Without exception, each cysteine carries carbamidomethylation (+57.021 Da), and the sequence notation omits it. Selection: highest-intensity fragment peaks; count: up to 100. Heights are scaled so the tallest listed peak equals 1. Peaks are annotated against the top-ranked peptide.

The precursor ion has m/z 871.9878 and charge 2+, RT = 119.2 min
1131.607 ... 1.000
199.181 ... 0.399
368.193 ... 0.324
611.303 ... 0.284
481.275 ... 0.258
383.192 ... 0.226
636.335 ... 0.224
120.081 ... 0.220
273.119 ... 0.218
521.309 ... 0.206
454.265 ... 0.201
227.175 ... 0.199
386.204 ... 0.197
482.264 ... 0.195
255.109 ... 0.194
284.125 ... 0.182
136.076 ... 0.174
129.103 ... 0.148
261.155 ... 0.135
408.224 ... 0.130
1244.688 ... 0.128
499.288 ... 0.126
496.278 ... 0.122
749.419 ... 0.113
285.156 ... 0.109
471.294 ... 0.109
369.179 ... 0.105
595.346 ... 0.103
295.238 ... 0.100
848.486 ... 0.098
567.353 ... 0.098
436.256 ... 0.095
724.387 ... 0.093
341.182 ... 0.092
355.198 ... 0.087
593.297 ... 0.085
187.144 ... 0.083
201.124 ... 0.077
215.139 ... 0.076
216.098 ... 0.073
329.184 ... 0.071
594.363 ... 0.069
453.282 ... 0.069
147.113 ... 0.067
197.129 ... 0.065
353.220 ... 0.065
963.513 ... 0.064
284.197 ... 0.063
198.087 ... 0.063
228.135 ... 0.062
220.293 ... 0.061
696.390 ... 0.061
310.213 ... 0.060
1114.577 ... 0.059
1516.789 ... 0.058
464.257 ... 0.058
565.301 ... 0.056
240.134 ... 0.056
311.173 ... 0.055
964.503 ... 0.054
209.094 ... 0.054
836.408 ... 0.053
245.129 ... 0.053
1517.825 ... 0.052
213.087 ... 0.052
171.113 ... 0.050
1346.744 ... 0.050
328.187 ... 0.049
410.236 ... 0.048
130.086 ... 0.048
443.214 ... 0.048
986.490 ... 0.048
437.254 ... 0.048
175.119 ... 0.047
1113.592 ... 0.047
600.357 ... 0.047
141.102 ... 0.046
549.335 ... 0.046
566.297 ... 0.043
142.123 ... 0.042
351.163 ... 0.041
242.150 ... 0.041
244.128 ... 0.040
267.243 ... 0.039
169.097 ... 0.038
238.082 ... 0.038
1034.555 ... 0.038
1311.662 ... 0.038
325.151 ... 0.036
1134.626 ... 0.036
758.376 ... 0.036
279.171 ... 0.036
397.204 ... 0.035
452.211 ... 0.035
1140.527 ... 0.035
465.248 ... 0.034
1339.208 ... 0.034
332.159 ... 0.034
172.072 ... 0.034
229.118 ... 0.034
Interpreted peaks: 1131.607 -> y10; 199.181 -> a2; 611.303 -> internal PADVID; 481.275 -> b5-H2O; 383.192 -> internal PADV; 636.335 -> y5; 120.081 -> imm(F); 273.119 -> internal GNT; 521.309 -> y4; 227.175 -> b2; 386.204 -> internal LGNT; 482.264 -> y8 2+; 255.109 -> internal GNT-H2O; 284.125 -> internal PAD; 129.103 -> y1-H2O; 261.155 -> y2; 408.224 -> y3; 1244.688 -> y11; 499.288 -> b5; 496.278 -> internal PADVI; 749.419 -> y6; 285.156 -> internal LGN; 471.294 -> a5; 595.346 -> b6-NH3; 848.486 -> y7; 187.144 -> internal TL-CO; 201.124 -> internal ID-CO; 215.139 -> internal TL; 216.098 -> internal NT; 329.184 -> internal NTL; 594.363 -> b6-H2O; 147.113 -> y1; 197.129 -> internal TL-H2O; 963.513 -> y8; 284.197 -> b3; 198.087 -> internal NT-H2O; 1114.577 -> y10-NH3; 1516.789 -> y14; 311.173 -> internal NTL-H2O; 171.113 -> internal LG; 328.187 -> internal DVI; 130.086 -> y1-NH3; 443.214 -> internal DVID; 1113.592 -> y10-H2O; 141.102 -> internal PA-CO; 244.128 -> y2-NH3; 169.097 -> internal PA; 1034.555 -> y9; 172.072 -> internal GN; 229.118 -> internal ID
Match: ILGNTLPADVIDLFNK
P(correct): 99%
PTMs: none; Chemical formula: C80H131N19O24; Calculated monoisotopic mass: 1741.9614 Da; Precursor mass error: -0.2 ppm; Explained intensity: 67%; Stretches of unproven order: N4-T5

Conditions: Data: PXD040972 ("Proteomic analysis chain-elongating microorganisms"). Experimental condition: organism: Clostridium kluyveri-dominated enrichment culture; material: cell pellet; medium: mineral medium. The digest was prepared with trypsin. Precursors were fragmented using HCD; instrument: Q Exactive.